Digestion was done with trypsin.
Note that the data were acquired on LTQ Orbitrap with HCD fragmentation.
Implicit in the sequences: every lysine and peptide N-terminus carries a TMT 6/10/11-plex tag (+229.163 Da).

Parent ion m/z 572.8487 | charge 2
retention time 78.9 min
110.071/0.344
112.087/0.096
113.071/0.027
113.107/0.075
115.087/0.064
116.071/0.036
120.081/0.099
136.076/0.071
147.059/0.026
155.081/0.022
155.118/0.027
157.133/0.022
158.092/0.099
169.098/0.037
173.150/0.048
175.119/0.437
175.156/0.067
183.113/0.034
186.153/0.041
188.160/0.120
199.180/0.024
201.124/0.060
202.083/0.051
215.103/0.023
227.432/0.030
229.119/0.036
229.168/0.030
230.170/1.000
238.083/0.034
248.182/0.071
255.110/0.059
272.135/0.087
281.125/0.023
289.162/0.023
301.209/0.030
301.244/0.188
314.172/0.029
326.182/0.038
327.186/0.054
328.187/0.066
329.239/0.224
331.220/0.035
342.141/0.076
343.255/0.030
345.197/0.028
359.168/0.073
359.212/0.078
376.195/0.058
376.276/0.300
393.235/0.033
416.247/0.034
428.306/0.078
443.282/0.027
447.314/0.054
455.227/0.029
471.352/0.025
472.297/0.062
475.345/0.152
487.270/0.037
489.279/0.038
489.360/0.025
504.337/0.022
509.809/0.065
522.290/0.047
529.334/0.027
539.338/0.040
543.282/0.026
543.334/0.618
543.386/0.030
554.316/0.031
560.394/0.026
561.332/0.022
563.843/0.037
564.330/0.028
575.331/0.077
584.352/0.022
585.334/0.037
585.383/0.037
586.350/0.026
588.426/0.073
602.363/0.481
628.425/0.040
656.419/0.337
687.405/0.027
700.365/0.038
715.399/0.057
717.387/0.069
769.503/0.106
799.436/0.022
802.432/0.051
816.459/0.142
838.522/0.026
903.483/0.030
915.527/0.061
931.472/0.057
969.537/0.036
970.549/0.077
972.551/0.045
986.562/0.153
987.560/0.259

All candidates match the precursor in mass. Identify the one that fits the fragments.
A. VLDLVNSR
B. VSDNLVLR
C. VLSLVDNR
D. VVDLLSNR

Choice D (VVDLLSNR).

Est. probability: 0.99
Peak labels: 112.087 is Imm-R-17, 158.092 is y1-17, 175.119 is y1, 230.170 is tag ion, 272.135 is y2-17, 289.162 is y2, 301.244 is a1, 328.187 is internal VDL, 329.239 is b1, 359.168 is y3-17, 376.195 is y3, 428.306 is b2, 489.279 is y4, 543.334 is b3, 563.843 is precursor-18^2, 564.330 is precursor-17^2, 584.352 is y5-18, 585.334 is y5-17, 602.363 is y5, 628.425 is a4, 656.419 is b4, 700.365 is y6-17, 717.387 is y6, 769.503 is b5, 799.436 is y7-17, 816.459 is y7, 838.522 is b6-18